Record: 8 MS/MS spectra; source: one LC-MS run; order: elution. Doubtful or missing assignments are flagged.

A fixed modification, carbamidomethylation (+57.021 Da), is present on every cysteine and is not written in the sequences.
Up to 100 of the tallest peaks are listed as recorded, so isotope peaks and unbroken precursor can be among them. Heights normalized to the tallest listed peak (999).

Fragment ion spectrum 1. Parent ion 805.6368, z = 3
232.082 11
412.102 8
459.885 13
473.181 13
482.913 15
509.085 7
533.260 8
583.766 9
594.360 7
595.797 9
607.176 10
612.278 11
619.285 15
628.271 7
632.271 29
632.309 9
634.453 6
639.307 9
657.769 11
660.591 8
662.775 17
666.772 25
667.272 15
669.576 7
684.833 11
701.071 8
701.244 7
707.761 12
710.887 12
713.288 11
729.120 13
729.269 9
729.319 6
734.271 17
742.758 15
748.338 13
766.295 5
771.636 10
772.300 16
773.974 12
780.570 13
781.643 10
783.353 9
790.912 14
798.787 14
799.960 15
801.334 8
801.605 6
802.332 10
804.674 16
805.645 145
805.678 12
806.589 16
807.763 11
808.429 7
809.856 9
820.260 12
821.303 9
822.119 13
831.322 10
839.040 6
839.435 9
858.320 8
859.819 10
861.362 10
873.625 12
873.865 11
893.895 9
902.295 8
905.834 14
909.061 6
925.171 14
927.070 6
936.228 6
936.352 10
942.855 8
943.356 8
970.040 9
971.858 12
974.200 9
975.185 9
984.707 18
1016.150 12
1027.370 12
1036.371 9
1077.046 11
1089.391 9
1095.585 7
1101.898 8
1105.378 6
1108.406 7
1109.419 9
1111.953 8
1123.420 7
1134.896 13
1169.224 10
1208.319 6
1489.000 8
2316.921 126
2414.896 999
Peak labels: 821.30 -> y14++, 936.35 -> y16++ +TE, 971.86 -> y17++ +A, 1036.37 -> y18++ +E, 734.27 -> y19+++ +E, 473.18 -> b4+, 1134.90 -> b20++, 772.30 -> y14-H3PO4++, 1027.37 -> y18-H2O++, 1109.42 -> y20-H3PO4++, 799.96 -> precursor-NH3+++, 2414.90 -> precursor+
Interpretation: VDEEATEKKSDGACDS[Phospho]PS[Phospho]SDK, 20%; VDEEATEKKS[Phospho]DGACDS[Phospho]PSSDK, 15%; VDEEATEKKSDGACDS[Phospho]PSS[Phospho]DK, 15%
The site of the modification is ambiguous.

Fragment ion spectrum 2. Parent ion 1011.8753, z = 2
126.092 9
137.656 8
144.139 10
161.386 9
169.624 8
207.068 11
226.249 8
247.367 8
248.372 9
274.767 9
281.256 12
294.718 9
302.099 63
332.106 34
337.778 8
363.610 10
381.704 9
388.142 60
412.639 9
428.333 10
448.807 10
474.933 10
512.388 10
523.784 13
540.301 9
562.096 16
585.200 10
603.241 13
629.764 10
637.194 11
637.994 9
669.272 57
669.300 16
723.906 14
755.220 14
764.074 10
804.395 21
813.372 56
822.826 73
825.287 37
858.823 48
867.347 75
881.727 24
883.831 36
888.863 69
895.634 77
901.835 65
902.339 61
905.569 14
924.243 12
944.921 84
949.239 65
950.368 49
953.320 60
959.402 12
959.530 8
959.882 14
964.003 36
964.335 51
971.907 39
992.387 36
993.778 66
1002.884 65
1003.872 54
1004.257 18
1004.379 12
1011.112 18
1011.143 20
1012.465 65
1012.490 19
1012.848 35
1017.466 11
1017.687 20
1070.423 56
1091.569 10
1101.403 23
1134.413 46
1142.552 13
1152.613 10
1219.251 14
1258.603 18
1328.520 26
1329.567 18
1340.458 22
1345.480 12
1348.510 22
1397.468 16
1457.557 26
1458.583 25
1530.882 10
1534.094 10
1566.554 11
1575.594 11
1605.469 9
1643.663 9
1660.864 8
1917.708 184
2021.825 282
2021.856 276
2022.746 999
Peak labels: 953.32 -> y8+, 1340.46 -> y11+ +EEE, 1070.42 -> b9+, 1328.52 -> b11+ +EE, 1457.56 -> b12+ +E, 901.84 -> b15++ +EES, 1917.71 -> b16+ +D, 950.37 -> b16-H2O++, 1002.88 -> precursor-H2O++, 2022.75 -> precursor+, 902.34 -> b15++ 13C
Interpretation: SHVTEEEEEEEEEESDS, 90%
Modifications: none; Share of listed intensity explained: 38%

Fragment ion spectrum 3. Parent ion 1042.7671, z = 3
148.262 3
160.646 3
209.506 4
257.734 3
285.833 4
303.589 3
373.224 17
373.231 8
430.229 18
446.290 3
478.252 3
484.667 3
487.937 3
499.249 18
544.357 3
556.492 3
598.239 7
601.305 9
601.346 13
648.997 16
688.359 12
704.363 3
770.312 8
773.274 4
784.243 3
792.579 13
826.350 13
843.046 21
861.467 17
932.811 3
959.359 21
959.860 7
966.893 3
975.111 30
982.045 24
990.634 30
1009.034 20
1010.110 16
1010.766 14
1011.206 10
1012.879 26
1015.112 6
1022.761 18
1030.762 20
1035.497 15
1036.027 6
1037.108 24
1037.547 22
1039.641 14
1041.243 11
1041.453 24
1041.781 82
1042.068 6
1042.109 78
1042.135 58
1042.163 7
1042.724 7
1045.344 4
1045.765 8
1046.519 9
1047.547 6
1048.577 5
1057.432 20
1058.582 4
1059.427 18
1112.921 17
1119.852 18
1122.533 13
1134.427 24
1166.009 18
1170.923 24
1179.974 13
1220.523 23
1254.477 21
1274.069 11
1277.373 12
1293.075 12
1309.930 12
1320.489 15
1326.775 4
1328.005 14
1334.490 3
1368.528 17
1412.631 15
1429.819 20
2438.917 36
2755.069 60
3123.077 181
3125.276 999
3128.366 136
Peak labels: 373.22 -> y3+ +TPR, 688.36 -> y6+ +SEV, 959.36 -> y17++, 1035.50 -> b11+, 1122.53 -> b12+ +S, 1012.88 -> b20++, 1112.92 -> b22++ +EA, 2438.92 -> b24+ +DV, 1328.01 -> b26++ +SE, 478.25 -> y9-H2O++, 1254.48 -> b25-H2O++, 1368.53 -> b27-H2O++, 1010.11 -> precursor-H3PO4+++, 959.86 -> y17++ 13C
Interpretation: KVTSPSSSSSSSSSDSES[Phospho]DDEADVSEVTPR, 30%; KVTSPSSSSSSSSSDS[Phospho]ESDDEADVSEVTPR, 20%; KVTSPSSSSSSSSS[Phospho]DSESDDEADVSEVTPR, 20%; KVTSPSSSSSSSS[Phospho]SDSESDDEADVSEVTPR, 15%
The site of the modification is ambiguous.

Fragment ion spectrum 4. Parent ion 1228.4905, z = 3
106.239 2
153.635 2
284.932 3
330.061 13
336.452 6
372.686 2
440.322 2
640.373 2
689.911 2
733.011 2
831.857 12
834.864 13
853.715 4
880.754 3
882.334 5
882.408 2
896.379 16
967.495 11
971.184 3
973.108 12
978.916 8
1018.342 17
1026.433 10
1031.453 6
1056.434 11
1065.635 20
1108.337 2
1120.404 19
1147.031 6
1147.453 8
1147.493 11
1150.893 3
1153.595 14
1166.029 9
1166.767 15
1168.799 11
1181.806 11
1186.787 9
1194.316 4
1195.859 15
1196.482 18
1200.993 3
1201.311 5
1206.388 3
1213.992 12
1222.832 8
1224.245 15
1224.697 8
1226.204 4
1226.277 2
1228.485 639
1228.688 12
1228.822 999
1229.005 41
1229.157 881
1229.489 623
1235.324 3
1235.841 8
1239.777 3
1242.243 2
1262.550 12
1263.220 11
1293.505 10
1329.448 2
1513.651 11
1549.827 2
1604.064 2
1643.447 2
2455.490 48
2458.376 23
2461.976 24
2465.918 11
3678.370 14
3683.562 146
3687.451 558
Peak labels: 1031.45 -> y9+, 882.33 -> y15++, 831.86 -> b14++, 896.38 -> b15++ +E, 1147.45 -> b19++, 1222.83 -> precursor-NH3+++, 1228.49 -> precursor+++, 1228.82 -> precursor+++ 13C, 1229.16 -> precursor+++ 13C2, 1229.49 -> precursor+++ 13C3
Interpretation: KGPPTQELDRDS[Phospho]EEEEEEDDEDGEDEEEVPK, 35%; KGPPT[Phospho]QELDRDSEEEEEEDDEDGEDEEEVPK, 25%
The site of the modification is ambiguous.

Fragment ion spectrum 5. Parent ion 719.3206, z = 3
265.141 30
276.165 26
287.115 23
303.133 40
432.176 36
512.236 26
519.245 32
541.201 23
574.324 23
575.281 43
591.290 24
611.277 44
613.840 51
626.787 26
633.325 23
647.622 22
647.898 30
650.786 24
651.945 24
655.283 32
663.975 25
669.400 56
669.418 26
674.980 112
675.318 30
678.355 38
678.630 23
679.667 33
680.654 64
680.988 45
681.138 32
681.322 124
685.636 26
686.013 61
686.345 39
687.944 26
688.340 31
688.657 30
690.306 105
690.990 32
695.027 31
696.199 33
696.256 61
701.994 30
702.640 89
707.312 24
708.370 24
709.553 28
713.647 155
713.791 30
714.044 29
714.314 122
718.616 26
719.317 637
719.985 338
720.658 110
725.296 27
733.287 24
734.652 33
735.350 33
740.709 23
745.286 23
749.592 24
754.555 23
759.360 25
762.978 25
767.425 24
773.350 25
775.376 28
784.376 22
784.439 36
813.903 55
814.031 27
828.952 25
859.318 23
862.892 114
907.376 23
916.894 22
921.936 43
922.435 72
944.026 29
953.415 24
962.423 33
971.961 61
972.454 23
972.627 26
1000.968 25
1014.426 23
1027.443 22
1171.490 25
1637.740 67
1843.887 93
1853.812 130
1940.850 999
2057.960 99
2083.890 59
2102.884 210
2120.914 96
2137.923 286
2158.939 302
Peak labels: 669.40 -> y6+, 784.44 -> y7+ +D, 613.84 -> y11++, 678.36 -> y12++ +E, 1637.74 -> y14+ +S[Phospho]D, 862.89 -> y15++ +S, 1853.81 -> y16+ +E, 1940.85 -> y17+ +S, 647.62 -> y17+++, 690.31 -> y18+++ +Q, 303.13 -> b3+ +SQS, 432.18 -> b4+ +E, 813.90 -> y15-H3PO4++, 921.94 -> y17-H3PO4++, 962.42 -> y17-NH3++, 713.65 -> precursor-NH3+++, 719.32 -> precursor+++, 922.44 -> y17-H3PO4++ 13C
Interpretation: SQSESS[Phospho]DEVTELDLSHGKK, 55%; SQSES[Phospho]SDEVTELDLSHGKK, 30%
The site of the modification is ambiguous.

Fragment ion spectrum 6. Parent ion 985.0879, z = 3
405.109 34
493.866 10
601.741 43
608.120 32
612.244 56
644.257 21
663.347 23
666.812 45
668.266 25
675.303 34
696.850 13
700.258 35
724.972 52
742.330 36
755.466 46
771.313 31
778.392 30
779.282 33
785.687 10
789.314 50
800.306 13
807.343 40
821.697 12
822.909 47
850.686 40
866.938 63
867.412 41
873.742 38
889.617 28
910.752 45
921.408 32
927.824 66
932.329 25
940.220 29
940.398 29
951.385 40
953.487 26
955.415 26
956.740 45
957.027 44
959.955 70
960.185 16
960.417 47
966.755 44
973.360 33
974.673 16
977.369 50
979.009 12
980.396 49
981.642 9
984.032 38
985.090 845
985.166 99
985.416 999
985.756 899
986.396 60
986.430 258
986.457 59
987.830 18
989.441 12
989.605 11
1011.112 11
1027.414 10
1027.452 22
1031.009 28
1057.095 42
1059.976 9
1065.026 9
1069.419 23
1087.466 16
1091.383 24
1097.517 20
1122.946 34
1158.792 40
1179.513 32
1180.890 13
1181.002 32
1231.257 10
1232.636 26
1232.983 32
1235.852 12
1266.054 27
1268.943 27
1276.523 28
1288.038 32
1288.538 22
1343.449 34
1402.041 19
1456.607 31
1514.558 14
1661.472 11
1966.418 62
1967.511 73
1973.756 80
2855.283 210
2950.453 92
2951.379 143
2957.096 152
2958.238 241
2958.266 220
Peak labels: 953.49 -> y8+, 867.41 -> y15++, 1097.52 -> y19++, 1181.00 -> y20++ +S[Phospho], 1091.38 -> b9+, 1266.05 -> y22-H3PO4++, 985.09 -> precursor+++, 985.42 -> precursor+++ 13C, 985.76 -> precursor+++ 13C2
Interpretation: RAPS[Phospho]TS[Phospho]PSFEGTQETYTVAHEENVR, 45%; RAPST[Phospho]S[Phospho]PSFEGTQETYTVAHEENVR, 30%; RAPS[Phospho]T[Phospho]SPSFEGTQETYTVAHEENVR, 5%
The site of the modification is ambiguous.

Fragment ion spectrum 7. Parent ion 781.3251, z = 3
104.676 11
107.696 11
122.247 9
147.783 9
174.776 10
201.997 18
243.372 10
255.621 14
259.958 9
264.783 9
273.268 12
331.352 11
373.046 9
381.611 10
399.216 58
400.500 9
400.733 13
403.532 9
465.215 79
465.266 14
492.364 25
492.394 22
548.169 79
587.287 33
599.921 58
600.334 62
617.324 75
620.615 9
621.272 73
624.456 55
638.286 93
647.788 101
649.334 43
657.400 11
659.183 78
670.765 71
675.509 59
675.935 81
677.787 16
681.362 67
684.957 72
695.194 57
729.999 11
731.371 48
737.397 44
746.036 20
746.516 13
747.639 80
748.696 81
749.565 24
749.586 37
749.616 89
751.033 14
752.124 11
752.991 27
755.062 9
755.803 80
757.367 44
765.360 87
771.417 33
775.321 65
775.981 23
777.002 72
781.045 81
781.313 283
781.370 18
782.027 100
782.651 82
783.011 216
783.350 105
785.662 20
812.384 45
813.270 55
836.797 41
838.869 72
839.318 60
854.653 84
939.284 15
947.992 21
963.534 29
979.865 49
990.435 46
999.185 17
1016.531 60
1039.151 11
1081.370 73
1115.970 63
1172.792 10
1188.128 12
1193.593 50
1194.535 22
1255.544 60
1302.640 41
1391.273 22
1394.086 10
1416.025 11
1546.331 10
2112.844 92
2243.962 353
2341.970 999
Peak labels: 465.22 -> y4+, 649.33 -> y6+ +LA, 765.36 -> y13++, 813.27 -> b7+, 1255.54 -> y11-NH3+, 775.32 -> precursor-H2O+++, 2341.97 -> precursor+
Interpretation: T[Phospho]KGDDTDTRDDIS[Phospho]ILATGCK, 50%; T[Phospho]KGDDTDT[Phospho]RDDISILATGCK, 5%
The site of the modification is ambiguous.

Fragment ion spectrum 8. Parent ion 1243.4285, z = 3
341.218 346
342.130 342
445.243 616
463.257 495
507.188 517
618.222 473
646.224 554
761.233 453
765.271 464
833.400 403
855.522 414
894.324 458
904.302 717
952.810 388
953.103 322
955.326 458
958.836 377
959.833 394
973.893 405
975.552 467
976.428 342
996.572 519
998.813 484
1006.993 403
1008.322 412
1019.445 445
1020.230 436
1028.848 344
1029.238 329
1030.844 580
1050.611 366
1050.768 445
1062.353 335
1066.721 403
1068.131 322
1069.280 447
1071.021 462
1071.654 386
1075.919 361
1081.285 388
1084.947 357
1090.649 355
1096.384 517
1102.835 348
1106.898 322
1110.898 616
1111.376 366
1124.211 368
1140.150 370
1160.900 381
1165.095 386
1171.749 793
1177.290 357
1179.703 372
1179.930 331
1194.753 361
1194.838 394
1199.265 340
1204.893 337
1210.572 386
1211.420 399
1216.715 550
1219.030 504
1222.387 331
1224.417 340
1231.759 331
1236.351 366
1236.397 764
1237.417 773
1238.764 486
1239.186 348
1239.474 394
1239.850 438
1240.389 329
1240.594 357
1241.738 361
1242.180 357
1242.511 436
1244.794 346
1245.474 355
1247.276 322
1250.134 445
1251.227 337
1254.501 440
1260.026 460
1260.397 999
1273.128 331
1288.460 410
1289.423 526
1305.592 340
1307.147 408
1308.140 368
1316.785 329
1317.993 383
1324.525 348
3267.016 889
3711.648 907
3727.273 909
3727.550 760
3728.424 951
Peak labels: 507.19 -> y4+, 765.27 -> y6+ +EE, 894.32 -> y7+ +E, 463.26 -> b4+, 833.40 -> b8+, 618.22 -> y5-H2O+, 445.24 -> b4-H2O+, 1237.42 -> precursor-H2O+++
Interpretation: VYSLPDGTFS[Phospho]S[Phospho]DEDEEEEEEEEEEEEEEET, 50%

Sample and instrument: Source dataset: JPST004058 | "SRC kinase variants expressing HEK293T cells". The sample derives from Homo sapiens. Digestion: trypsin.